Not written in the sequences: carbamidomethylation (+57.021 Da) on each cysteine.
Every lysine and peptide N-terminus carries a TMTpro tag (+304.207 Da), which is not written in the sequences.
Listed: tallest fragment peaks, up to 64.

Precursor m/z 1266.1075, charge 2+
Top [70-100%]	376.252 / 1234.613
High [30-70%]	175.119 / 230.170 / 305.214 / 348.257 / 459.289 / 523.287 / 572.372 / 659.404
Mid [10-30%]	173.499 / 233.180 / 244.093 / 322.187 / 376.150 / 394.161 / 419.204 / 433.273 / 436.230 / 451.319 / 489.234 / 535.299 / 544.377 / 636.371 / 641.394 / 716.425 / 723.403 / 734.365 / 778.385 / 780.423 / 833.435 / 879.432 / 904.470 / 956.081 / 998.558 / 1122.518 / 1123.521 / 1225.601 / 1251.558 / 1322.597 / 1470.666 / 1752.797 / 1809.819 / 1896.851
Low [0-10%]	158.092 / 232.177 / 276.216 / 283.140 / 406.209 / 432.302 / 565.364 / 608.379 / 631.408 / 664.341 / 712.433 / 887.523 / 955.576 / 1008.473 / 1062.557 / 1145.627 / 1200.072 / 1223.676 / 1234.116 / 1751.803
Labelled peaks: {"y1-17": 158.092, "y1": 175.119, "internal PGQ": 283.140, "cleaved tag": 305.214, "y2": 322.187, "a1": 348.257, "b1": 376.252, "y3-17": 419.204, "y3": 436.230, "b2-64": 459.289, "b2": 523.287, "y4": 535.299, "b3-64": 572.372, "a3": 608.379, "b3": 636.371, "b4-64": 659.404, "y5": 664.341, "b5-64": 716.425, "b4": 723.403, "y6": 778.385, "b5": 780.423, "y7": 879.432, "b8-64": 998.558, "y8": 1008.473, "b8": 1062.557, "y9": 1122.518, "y9 M+1": 1123.521, "b9-64": 1145.627, "parent-64(2+)": 1234.116, "y10": 1251.558, "y11": 1322.597, "y15": 1751.803, "y15 M+1": 1752.797}
Possible sequences:
* AM[Oxidation]LSGPGQFAENETNEVNFR [0.99]
Modifications: oxidation on M2
Precursor error: -3.1 ppm
Share of listed intensity explained: 57%
Cleavages seen: 17 of 19

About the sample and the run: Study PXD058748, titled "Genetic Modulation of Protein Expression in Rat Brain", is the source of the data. The sample was sourced from Rattus norvegicus. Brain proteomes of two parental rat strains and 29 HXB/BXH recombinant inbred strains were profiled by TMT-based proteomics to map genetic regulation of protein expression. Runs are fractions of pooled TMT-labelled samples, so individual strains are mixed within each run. Proteins were proteolysed with trypsin. Instrument used: Orbitrap Fusion. Fragmentation used: HCD.